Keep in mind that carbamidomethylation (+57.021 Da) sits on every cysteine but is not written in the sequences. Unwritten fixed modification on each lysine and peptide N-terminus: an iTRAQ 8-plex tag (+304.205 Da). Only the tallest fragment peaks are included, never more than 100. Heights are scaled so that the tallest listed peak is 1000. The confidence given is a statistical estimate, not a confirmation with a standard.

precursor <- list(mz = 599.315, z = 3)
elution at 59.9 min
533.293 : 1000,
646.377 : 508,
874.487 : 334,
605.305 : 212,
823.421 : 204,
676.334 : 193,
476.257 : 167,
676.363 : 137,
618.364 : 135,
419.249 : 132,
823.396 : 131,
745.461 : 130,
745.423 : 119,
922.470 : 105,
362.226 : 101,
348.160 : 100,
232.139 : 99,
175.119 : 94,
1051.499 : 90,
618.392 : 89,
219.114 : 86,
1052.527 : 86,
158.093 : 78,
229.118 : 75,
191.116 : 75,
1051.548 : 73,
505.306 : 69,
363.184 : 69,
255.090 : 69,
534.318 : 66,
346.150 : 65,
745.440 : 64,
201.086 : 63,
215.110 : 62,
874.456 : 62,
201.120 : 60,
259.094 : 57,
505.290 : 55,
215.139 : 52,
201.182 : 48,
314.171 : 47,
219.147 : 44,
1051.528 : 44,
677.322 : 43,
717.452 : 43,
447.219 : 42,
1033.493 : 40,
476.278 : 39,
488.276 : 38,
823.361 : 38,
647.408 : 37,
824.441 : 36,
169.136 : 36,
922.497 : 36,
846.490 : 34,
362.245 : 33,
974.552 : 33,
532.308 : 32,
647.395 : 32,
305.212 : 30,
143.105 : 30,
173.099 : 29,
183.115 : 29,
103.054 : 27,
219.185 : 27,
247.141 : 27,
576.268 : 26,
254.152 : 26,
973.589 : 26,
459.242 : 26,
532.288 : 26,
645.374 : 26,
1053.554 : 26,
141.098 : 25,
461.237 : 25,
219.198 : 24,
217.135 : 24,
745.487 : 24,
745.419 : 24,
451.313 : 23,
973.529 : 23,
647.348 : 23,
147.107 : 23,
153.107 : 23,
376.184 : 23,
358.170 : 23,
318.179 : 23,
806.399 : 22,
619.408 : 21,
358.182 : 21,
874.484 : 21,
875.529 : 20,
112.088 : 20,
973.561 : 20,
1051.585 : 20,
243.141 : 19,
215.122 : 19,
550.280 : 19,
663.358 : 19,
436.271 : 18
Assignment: GGNLVEVFAELMGR, 99%
Explained intensity: 62% | Cleavages seen: 13 of 13 | Protein's organism: Arachis hypogaea | Observed mass: 1794.923 Da
Assigned peaks: {"b3": 533.293, "b4": 646.377, "b6": 874.487, "y5": 605.305, "y7": 823.421, "y6": 676.334, "y4": 476.257, "b2": 419.249, "b5": 745.461, "y8": 922.470, "b1": 362.226, "y2": 232.139, "y1": 175.119, "internal-FA": 219.114, "y1-NH3": 158.093, "internal-VE": 229.118, "internal-FA-CO": 191.116, "a3": 505.306, "y3": 363.184, "y3-NH3": 346.150, "internal-AE": 201.086, "y2-NH3": 215.110, "internal-AEL": 314.171, "internal-VF-CO": 219.147, "y9": 1051.528, "a5": 717.452, "internal-EVFA": 447.219, "y9-H2O": 1033.493, "a6": 846.490, "cleaved tag": 305.212, "internal-VF": 247.141, "y4-NH3": 459.242, "internal-FAEL": 461.237, "internal-EVF": 376.184, "internal-VFA": 318.179, "y7-NH3": 806.399, "b7": 973.561}

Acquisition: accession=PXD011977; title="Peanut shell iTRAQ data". The sample derives from Arachis hypogaea. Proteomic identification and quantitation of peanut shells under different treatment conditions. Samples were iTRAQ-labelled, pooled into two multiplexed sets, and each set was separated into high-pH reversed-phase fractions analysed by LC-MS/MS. The sample: run type: fraction series; material: shell; extract: high-pH reversed-phase peptide fraction; itraq channels: mixed treatment conditions. The sample was digested using trypsin. Acquisition was done on TripleTOF 5600.